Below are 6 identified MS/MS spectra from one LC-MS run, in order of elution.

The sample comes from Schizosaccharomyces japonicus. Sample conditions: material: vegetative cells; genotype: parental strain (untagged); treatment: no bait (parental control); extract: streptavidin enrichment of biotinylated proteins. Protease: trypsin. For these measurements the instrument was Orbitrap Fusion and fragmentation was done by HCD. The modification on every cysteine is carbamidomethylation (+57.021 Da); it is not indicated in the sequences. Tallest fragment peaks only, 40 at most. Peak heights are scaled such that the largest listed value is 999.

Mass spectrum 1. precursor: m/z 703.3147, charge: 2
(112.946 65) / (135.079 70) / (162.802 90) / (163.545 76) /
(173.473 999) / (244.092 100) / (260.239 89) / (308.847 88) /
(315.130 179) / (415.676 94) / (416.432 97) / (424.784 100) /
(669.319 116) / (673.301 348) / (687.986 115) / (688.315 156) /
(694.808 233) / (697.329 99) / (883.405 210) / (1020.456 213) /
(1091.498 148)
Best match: NEAAHDVEEYTK - very likely
Peak annotations:
b2 244.092
b3 315.130
parent-NH3++ 694.808
y7 883.405
y8 1020.456
y9 1091.498

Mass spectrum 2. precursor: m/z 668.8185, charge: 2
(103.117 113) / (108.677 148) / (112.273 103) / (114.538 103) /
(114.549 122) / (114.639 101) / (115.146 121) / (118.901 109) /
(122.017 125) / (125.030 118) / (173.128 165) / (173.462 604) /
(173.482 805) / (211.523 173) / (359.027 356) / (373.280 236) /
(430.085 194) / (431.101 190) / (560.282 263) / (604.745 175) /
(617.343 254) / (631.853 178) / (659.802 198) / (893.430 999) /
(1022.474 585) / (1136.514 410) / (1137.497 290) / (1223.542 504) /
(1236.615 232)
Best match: LSNEEM[Oxidation]DELLK - near certain
Peak annotations:
a2 173.128
y3 373.280
y5 617.343
parent-H2O++ 659.802
y7 893.430
y8 1022.474
y9 1136.514
y10 1223.542

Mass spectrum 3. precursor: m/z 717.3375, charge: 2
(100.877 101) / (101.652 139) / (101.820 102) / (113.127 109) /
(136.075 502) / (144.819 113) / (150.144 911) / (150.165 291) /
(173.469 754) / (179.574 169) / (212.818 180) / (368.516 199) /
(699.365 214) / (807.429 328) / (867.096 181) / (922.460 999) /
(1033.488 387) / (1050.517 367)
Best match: YGYQDNYEILR - very likely
Peak annotations:
Imm-Y 136.075
y6 807.429
y7 922.460
y8-NH3 1033.488
y8 1050.517

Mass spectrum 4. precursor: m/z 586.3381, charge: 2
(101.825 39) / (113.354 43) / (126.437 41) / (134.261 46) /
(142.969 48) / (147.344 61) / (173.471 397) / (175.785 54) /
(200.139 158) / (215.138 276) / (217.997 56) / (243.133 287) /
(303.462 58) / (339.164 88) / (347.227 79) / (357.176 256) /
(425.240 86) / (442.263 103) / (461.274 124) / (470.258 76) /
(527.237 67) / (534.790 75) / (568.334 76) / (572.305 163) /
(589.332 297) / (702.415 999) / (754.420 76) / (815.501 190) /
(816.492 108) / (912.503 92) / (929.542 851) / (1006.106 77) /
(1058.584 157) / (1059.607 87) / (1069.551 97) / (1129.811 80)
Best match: LENILQNSLK - near certain
Peak annotations:
a2 215.138
b2 243.133
b3-H2O 339.164
y3 347.227
b3 357.176
a4 442.263
y4 461.274
b4 470.258
y5-NH3 572.305
y5 589.332
y6 702.415
y7 815.501
y8-NH3 912.503
y8 929.542
y9 1058.584

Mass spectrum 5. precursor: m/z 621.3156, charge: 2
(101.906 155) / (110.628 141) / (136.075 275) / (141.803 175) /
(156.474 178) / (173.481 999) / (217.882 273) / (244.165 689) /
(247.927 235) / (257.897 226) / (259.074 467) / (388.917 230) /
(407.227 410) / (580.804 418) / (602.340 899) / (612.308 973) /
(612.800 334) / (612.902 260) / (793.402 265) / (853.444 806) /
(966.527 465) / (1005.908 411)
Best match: QM[Oxidation]IGEFLYPK - very likely
Peak annotations:
Imm-Y 136.075
y2 244.165
b2-NH3 259.074
y3 407.227
parent-H2O++ 612.308
parent-NH3++ 612.800
y7 853.444
y8 966.527

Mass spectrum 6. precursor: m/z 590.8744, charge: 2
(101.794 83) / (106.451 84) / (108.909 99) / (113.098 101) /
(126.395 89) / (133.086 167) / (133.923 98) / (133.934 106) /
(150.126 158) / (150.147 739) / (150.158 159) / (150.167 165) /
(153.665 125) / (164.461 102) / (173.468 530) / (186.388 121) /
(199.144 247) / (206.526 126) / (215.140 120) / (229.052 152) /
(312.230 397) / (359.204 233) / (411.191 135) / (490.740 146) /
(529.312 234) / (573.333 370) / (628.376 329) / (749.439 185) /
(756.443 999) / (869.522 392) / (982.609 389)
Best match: VVLIQVAVPSR - near certain
Peak annotations:
b2 199.144
b3 312.230
y3 359.204
y5 529.312
y6 628.376
y7 756.443
y8 869.522
y9 982.609